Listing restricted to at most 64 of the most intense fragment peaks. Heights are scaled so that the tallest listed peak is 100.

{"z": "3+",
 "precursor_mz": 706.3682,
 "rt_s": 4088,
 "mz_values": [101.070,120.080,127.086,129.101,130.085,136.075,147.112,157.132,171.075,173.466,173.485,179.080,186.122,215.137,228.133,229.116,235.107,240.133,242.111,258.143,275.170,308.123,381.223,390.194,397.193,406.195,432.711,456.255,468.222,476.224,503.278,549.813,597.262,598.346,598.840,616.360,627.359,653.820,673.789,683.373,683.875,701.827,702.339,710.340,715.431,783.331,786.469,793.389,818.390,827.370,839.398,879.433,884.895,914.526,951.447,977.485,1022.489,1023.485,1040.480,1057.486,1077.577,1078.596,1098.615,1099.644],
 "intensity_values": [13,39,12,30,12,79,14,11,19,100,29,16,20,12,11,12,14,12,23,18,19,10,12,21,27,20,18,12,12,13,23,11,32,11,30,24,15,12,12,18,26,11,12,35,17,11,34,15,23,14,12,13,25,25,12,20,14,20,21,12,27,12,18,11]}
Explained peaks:
| m/z | ion |
|---|---|
| 147.112 | y1 +K |
| 275.170 | y2 +Q |
| 390.194 | y3 +D |
| 503.278 | y4 +L |
| 616.360 | y5 +I |
| 715.431 | y6 +V |
| 786.469 | y7 +A |
| 914.526 | y8 +Q |
| 1077.577 | y9 +Y |
| 468.222 | b5 |
| 597.262 | b6 +E |
| 710.340 | b7 +L |
| 406.195 | b8^2+ +T |
| 1040.480 | b11 +ASA |
| 701.827 | b14^2+ +YQA |
| 129.101 | y1-H2O |
| 130.085 | y1-NH3 |
| 258.143 | y2-NH3 |
| 598.346 | y5-H2O |
| 793.389 | b8-H2O |
| 397.193 | b8-H2O^2+ |
| 432.711 | b9-H2O^2+ |
| 951.447 | b10-H2O |
| 476.224 | b10-H2O^2+ |
| 1022.489 | b11-H2O |
| 977.485 | b19-NH3^2+ |
| 215.137 | int LT |
| 229.116 | int LD |
| 235.107 | int AY |
| 101.070 | Imm-Q |
| 136.075 | Imm-Y |
Assignment: HASTAELTASAYQAVILDQK (secure, 99%)
Elemental formula: C92H149N25O32; Error: +1.3 ppm; Cleavages seen: 13 of 19; Measured neutral mass: 2116.083 Da; Residues the ladder does not order: H1-A5, A9-A11

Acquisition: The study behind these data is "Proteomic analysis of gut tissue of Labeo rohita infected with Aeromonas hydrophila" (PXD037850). Sample from Labeo rohita. Conditions of this sample: material: intestine tissue; treatment: vehicle (PBS injection); time: 48 hours post infection. Digestion enzyme: trypsin. Which instrument and fragmentation? Orbitrap Fusion and HCD.